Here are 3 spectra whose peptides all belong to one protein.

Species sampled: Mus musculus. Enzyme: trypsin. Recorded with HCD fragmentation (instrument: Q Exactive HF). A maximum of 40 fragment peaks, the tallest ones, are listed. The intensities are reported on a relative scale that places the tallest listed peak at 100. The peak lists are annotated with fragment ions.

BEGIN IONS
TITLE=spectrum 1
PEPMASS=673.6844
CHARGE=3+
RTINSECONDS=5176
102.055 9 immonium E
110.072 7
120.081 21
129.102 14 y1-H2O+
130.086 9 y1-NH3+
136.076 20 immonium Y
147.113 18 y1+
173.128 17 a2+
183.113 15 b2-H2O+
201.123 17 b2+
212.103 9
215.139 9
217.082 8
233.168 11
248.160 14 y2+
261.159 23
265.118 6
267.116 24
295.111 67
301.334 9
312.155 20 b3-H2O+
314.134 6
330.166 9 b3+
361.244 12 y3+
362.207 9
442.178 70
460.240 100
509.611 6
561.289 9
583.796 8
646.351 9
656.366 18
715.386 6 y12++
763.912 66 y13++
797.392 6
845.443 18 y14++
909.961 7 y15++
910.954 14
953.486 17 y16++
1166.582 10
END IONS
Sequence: LSEYPNVDELRNLDLTK
Reliability: confident, 99%

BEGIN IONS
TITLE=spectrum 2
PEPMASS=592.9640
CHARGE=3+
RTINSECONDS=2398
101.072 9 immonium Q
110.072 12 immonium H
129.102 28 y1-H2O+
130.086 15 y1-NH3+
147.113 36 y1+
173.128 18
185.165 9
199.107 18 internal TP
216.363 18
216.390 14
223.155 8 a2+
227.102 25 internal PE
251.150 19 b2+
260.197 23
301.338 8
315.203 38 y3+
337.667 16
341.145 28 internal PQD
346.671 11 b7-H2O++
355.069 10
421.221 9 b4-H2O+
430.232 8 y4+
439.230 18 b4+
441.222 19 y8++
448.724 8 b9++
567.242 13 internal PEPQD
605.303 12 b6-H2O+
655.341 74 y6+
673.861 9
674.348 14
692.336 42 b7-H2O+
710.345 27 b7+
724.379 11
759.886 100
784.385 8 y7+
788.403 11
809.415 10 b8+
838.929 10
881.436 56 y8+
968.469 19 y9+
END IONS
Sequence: HLSTPSSVSPEPQDPAK
Reliability: confident, 99%

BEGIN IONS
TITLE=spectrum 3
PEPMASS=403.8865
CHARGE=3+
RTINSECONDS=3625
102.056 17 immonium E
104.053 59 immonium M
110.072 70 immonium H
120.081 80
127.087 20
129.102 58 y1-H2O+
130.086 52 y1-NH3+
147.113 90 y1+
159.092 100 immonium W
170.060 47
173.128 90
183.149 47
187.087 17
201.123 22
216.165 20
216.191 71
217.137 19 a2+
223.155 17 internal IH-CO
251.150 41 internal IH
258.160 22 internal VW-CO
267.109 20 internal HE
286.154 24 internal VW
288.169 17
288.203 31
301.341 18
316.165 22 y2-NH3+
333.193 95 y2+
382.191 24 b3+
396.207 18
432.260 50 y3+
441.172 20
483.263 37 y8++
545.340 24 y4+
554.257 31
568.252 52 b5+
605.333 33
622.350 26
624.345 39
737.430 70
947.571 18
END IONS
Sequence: MIHEGPLVWK
Reliability: confident, 99%

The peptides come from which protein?
Rho guanine nucleotide exchange factor 12 (Arhgef12, Q8R4H2).